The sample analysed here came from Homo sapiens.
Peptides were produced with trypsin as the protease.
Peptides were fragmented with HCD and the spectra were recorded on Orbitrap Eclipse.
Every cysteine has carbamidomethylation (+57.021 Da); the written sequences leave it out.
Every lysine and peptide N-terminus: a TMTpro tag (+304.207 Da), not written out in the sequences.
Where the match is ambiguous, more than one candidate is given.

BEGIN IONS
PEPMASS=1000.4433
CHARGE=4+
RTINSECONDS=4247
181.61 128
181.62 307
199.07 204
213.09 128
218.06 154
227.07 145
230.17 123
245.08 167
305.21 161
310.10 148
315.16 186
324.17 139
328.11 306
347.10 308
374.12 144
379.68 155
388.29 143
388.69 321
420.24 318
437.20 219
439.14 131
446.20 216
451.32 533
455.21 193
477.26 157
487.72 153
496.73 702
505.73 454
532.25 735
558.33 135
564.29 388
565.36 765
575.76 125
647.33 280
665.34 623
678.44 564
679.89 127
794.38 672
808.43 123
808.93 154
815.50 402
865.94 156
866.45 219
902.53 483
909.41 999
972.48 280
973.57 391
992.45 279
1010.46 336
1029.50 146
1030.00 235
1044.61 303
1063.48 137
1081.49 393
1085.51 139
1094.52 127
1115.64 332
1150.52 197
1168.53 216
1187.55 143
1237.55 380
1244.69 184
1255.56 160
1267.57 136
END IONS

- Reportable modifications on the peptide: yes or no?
  Yes, the following: phosphorylation on T17.

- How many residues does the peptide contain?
  31 residues long.

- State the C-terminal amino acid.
  Lysine, i.e. K.

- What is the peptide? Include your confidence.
  DGSTEDTASSLCGEEDT(ph)EDEELEAAASHLNK (strong)

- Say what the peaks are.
  y1+: 451.32
y2+: 565.36
y3+: 678.44
y4+: 815.50
y5+: 902.53
y6+: 973.57
y7+: 1044.61
y8+: 1115.64
y8++: 558.33
y9+: 1244.69
y12++: 808.43
y13++: 865.94
b1+: 420.24
b2+: 477.26
b3+: 564.29
b4+: 665.34
b5+: 794.38
b6+: 909.41
b7+: 1010.46
b8+: 1081.49
b9+: 1168.53
b10+: 1255.56
y16-H3PO4++: 1029.50
b4-H2O+: 647.33
b7-H2O+: 992.45
b8-H2O+: 1063.48
b9-H2O+: 1150.52
b10-H2O+: 1237.55
int(CG): 218.06
int(ED-H2O): 227.07
int(ED): 245.08
int(CGE): 347.10
int(EED): 374.12
whole tag: 305.21
y12++ isotope: 808.93
y13++ isotope: 866.45
y16-H3PO4++ isotope: 1030.00

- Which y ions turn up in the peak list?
  y1, y2, y3, y4, y5, y6, y7, y8, y9, y12 and y13.

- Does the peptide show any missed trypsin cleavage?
  Missed cleavages: none.

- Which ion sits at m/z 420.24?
  Ion b1+ is the peak at m/z 420.24: the first residue (D), charge 1+.